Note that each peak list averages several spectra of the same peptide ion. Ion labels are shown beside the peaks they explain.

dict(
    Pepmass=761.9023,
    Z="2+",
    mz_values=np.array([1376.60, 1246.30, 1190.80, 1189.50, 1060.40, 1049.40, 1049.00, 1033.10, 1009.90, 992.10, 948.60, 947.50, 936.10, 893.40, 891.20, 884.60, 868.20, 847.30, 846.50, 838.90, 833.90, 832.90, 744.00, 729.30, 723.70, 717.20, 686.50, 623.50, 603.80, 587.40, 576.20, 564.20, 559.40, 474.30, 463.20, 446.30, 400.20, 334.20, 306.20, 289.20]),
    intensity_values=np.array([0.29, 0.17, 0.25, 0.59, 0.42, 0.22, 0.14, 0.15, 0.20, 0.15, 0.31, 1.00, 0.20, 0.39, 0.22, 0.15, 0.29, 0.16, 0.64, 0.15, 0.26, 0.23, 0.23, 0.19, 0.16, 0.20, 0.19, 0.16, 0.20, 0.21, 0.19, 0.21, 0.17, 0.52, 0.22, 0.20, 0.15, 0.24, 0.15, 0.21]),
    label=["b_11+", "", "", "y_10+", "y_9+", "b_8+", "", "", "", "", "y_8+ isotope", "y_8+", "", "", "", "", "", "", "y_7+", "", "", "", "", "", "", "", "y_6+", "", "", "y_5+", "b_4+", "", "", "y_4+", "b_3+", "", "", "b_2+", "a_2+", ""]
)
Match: WFEITC(+57.02)VLDVIK
Estimated confidence: confident, 99%
Modified residues: carbamidomethylation on C6
Chemical formula: C72H111N15O19S
Calculated monoisotopic mass: 1521.7901 Da
Matched intensity: 50%
Backbone bonds with an ion: 8 of 11
Organism: Schizosaccharomyces pombe
Residues the ladder does not order: W1-F2, D9-I11

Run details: The sample was sourced from Schizosaccharomyces pombe. Fragment ions were generated by CID. The fragment scans are low resolution (about ±0.5 m/z).